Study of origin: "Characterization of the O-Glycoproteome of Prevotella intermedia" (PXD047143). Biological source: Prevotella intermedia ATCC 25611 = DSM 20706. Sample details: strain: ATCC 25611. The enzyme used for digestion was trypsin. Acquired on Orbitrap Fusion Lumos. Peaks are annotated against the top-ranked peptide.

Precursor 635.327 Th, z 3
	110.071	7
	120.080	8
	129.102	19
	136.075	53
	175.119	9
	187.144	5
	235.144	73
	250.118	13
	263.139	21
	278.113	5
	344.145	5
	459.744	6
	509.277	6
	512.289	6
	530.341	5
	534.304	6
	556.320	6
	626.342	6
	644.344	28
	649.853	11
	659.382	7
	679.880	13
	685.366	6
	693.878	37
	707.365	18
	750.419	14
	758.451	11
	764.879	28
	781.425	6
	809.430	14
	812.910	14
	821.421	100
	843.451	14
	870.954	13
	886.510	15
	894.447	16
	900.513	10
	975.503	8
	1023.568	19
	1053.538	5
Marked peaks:
- 175.119: y1 +R
- 530.341: y4 +NKI
- 659.382: y5 +E
- 758.451: y6 +V
- 886.510: y7 +Q
- 1023.568: y8 +H
- 512.289: y8 2+
- 649.853: y10 2+ +FQ
- 707.365: y11 2+ +D
- 764.879: y12 2+ +D
- 821.421: y13 2+ +L
- 870.954: y14 2+ +V
- 263.139: b2 +YV
- 812.910: y13-NH3 2+
- 235.144: a2
- 344.145: internal LDD
- 110.071: imm(H)
- 120.080: imm(F)
- 136.075: imm(Y)
Peptide candidates:
  YVLDDFQHQVENKIR	99%
Modified residues: none | Formula: C85H130N24O26 | Theoretical neutral mass: 1902.9588 Da | Stretches of unproven order: F6-Q7, N12-I14